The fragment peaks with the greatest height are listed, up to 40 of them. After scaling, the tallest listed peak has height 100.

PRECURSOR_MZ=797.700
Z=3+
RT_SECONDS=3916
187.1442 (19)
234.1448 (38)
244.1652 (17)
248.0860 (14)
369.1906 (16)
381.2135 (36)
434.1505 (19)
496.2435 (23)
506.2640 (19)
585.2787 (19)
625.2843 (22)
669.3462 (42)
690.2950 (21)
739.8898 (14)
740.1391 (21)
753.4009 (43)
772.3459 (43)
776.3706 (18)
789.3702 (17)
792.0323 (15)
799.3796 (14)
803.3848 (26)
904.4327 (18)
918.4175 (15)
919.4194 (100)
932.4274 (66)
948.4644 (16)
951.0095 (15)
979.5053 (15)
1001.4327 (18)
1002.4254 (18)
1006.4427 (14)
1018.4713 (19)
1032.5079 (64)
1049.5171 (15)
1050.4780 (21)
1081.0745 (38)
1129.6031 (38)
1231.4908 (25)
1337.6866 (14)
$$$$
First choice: KYVDM[Oxidation]YADNDKLFFEDFSK (0.99)
Modifications: oxidation on M5; Monoisotopic mass: 2390.0777 Da; Cleavages seen: 11 of 18; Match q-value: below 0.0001; Source protein: Cytochrome c peroxidase, mitochondrial (Esi_0009_0009, D8LTK5); Neutral mass: 2390.078 Da; Order taken from the database: K1-Y2, V3-D4, M5-D8, N9-D10, S18-K19
Identified fragments: y2 +SK (234.1448), y3 +F (381.2135), y4 +D (496.2435), y5 +E (625.2843), y6 +F (772.3459), y7 +F (919.4194), y8 +L (1032.5079), y17²⁺ (1050.4780), b4 (506.2640), b8 (1002.4254), b10 +ND (1231.4908), y17-CH4SO²⁺ (1018.4713), parent-CH4SO³⁺ (776.3706), parent-NH3³⁺ (792.0323)

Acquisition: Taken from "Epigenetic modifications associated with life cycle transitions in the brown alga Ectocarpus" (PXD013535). This one is from Ectocarpus siliculosus. Recorded for this sample: strain: Ec32; material: histones from isolated nuclei; extract: acid-extracted histones, SDS-PAGE gel band, protease digest. Protein digestion was performed with trypsin. Instrument and fragmentation method: Q Exactive HF-X, HCD.